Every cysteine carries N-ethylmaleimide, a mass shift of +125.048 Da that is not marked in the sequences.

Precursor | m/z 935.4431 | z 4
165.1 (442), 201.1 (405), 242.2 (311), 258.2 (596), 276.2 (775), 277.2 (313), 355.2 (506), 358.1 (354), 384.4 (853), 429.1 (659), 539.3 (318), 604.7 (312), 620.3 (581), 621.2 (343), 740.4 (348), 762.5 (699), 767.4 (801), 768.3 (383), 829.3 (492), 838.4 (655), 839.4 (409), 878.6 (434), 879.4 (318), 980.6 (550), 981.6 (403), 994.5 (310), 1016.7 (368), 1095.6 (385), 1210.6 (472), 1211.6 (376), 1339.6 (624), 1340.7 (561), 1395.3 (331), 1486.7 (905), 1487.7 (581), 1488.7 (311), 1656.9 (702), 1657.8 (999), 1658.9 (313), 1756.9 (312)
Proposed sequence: FQSSAVM[Oxidation]ALQEACEAYLVGLFEDTNLCAIHAK - 0.75; alternatively FQSSAVMALQEACESYLVGLFEDTNLCAIHAK - 0.15
Observed mass: 3737.743 Da
Interpreted peaks for the first candidate: 355.2 -> y3, 539.3 -> y5, 994.5 -> y8, 1095.6 -> y9, 1210.6 -> y10, 1339.6 -> y11, 1656.9 -> y14, 878.6 -> y15++, 1016.7 -> y17++, 276.2 -> b2, 620.3 -> b6, 838.4 -> b8, 258.2 -> b2-H2O, 384.4 -> y6++ or b7++, 767.4 -> b7 or y6, 839.4 -> b8 isotope, 1211.6 -> y10 isotope, 1340.7 -> y11 isotope

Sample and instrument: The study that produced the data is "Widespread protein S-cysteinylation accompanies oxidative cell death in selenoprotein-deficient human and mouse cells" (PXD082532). Species listed for the study: Homo sapiens and Mus musculus. Sample conditions: extract: in-gel tryptic digest. The protease used was trypsin. Mass spectrometer Orbitrap Fusion Lumos, fragmentation HCD. The fragment scans are low resolution (about ±0.5 m/z).